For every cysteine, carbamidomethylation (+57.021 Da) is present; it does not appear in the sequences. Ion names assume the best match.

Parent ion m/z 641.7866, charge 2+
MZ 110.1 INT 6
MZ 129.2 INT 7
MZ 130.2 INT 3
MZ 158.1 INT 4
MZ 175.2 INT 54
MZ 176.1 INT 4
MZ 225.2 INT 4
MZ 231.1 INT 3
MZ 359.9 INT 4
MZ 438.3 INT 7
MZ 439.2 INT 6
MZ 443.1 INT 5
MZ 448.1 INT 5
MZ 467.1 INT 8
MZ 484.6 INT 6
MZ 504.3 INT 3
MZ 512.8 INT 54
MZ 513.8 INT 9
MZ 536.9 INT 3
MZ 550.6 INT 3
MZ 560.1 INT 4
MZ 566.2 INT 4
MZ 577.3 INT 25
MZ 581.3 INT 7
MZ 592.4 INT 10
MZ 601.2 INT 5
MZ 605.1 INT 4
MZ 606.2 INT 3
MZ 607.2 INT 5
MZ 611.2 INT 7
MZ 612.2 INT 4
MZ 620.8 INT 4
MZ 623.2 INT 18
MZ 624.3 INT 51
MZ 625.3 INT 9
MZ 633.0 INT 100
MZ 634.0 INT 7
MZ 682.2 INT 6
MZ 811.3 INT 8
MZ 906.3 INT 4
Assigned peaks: 175.2 y1; 448.1 y4; 611.2 y5; 682.2 y6; 811.3 y7; 512.8 y9^2; 577.3 y10^2; 601.2 b5; 906.3 b8; 158.1 y1-NH3; 231.1 a2; 633.0 parent-H2O^2; 612.2 y5+i
Top hit: EEGREAYASDR - near certain
Modifications: none
Calculated monoisotopic mass: 1281.5586 Da
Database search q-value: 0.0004
Stretches of unproven order: G3-R4, S9-D10

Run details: Proteins were proteolysed with trypsin. Method used for fragmentation: HCD. MS2 resolution: low (0.5 m/z tolerance).